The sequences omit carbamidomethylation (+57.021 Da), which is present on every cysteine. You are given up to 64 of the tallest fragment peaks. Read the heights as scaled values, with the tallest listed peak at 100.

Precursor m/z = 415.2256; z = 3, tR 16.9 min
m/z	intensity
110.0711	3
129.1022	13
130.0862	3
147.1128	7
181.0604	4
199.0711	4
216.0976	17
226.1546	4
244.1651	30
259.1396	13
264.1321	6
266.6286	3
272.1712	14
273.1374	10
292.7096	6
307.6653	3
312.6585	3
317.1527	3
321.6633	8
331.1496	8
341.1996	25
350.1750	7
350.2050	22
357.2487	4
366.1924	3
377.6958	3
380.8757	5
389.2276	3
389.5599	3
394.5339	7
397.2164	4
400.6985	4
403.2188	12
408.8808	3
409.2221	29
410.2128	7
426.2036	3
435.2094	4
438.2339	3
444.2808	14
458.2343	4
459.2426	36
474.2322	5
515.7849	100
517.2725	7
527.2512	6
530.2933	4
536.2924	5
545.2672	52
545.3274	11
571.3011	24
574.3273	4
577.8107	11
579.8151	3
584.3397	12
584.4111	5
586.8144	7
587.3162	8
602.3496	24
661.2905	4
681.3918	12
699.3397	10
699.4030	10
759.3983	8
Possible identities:
1. ATRESPGTSLPK, secure, 99%
Modified residues: none; Share of listed intensity explained: 54%; Backbone bonds with an ion: 10 of 11; Precursor neutral mass: 1242.655 Da; Residues the ladder does not order: R3-E4
Identified fragments:
110.0711	3	unassigned
129.1022	13	y1-H2O
130.0862	3	y1-NH3
147.1128	7	y1
181.0604	4	unassigned
199.0711	4	unassigned
216.0976	17	unassigned
226.1546	4	y2-H2O
244.1651	30	y2
259.1396	13	unassigned
264.1321	6	b5-H2O 2+
266.6286	3	unassigned
272.1712	14	unassigned
273.1374	10	b5 2+
292.7096	6	unassigned
307.6653	3	unassigned
312.6585	3	b6-H2O 2+
317.1527	3	unassigned
321.6633	8	b6 2+
331.1496	8	unassigned
341.1996	25	y7-H2O 2+
350.1750	7	b7 2+
350.2050	22	y7 2+
357.2487	4	y3
366.1924	3	unassigned
377.6958	3	unassigned
380.8757	5	unassigned
389.2276	3	unassigned
389.5599	3	unassigned
394.5339	7	unassigned
397.2164	4	unassigned
400.6985	4	b8 2+
403.2188	12	unassigned
408.8808	3	unassigned
409.2221	29	precursor-H2O 3+
410.2128	7	unassigned
426.2036	3	unassigned
435.2094	4	b9-H2O 2+
438.2339	3	unassigned
444.2808	14	y4
458.2343	4	b4
459.2426	36	unassigned
474.2322	5	int. TRES
515.7849	100	unassigned
517.2725	7	a5
527.2512	6	b5-H2O
530.2933	4	unassigned
536.2924	5	y10 2+
545.2672	52	b5
545.3274	11	y5
571.3011	24	unassigned
574.3273	4	unassigned
577.8107	11	y11-H2O 2+
579.8151	3	unassigned
584.3397	12	y6-H2O
584.4111	5	unassigned
586.8144	7	y11 2+
587.3162	8	y11 2+ 13C
602.3496	24	y6
661.2905	4	unassigned
681.3918	12	y7-H2O
699.3397	10	b7
699.4030	10	y7
759.3983	8	unassigned

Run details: Sample conditions: run type: standard. Fragmentation = HCD. Material: synthetic peptides.